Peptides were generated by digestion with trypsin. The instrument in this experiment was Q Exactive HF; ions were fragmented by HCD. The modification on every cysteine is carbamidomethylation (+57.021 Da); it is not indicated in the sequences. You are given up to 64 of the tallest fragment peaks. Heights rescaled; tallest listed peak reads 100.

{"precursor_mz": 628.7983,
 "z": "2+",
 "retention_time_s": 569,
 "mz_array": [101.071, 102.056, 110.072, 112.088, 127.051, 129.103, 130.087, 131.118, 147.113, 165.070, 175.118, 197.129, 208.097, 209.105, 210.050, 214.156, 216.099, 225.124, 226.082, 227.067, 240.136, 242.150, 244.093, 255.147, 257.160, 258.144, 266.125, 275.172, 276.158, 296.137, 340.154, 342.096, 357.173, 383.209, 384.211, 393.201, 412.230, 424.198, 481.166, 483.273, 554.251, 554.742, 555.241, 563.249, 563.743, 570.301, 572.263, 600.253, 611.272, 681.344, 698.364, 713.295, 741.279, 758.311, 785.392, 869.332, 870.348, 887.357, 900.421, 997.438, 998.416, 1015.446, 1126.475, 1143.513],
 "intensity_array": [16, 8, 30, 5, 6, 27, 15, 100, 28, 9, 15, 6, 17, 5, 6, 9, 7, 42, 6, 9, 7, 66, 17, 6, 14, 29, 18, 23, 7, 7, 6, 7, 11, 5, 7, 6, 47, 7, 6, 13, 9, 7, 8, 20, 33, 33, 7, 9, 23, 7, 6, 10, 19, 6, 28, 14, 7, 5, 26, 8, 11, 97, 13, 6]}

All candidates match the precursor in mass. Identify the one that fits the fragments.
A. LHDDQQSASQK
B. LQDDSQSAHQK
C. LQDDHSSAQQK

Candidate B, LQDDSQSAHQK. The matched b and y ions number 4 for A, 14 for B and 10 for C.

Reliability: 99%
Annotated peaks: [(101.07, "immonium Q"), (110.07, "immonium H"), (129.10, "y1-H2O"), (130.09, "y1-NH3"), (147.11, "y1"), (209.11, "int(AH)"), (214.16, "a2"), (216.10, "int(SQ)"), (225.12, "b2-NH3"), (242.15, "b2"), (244.09, "int(QD)"), (257.16, "y2-H2O"), (258.14, "y2-NH3"), (266.13, "int(HQ)"), (275.17, "y2"), (296.14, "int(SAH)"), (340.15, "b3-NH3"), (357.17, "b3"), (393.20, "y7++"), (412.23, "y3"), (424.20, "int(QSAH)"), (483.27, "y4"), (563.25, "y10-H2O++"), (563.74, "y10-NH3++"), (570.30, "y5"), (572.26, "y10++"), (681.34, "y6-NH3"), (698.36, "y6"), (785.39, "y7"), (900.42, "y8"), (997.44, "y9-H2O"), (998.42, "y9-NH3"), (1015.45, "y9"), (1126.48, "y10-NH3"), (1143.51, "y10")]